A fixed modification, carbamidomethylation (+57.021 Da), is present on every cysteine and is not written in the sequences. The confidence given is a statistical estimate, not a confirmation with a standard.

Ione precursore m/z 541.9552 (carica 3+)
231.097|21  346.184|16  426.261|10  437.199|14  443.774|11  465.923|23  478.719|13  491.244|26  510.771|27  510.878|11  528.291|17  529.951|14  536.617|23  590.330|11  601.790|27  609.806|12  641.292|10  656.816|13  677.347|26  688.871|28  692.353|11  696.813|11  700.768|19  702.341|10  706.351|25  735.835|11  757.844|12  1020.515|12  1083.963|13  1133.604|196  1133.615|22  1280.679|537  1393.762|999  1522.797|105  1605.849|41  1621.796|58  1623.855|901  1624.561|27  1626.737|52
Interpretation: TELFLK(+86.04)EHDHLR [high]
Modifications: hydroxyisobutyrylation on K6
Molecular formula: C73H114N20O22
Calculated mass: 1622.8417 Da
Precursor error: +1.3 ppm
Bond coverage: 6 of 11
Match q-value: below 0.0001
Protein match: Golgi SNAP receptor complex member 1 (Gosr1, O88630)
Annotation:
677.347: y5
1020.515: y7
510.771: y7++
1133.604: y8
1280.679: y9
1393.762: y10
1522.797: y11
231.097: b2
491.244: b4
688.871: y10-NH3++
1623.855: prec

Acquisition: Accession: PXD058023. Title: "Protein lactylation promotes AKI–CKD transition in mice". Biological source: Mus musculus. Cleaved with trypsin. Acquired on timsTOF Pro. These are deconvoluted peaks, so an ion of higher charge, the precursor included, can appear at its 1+ m/z.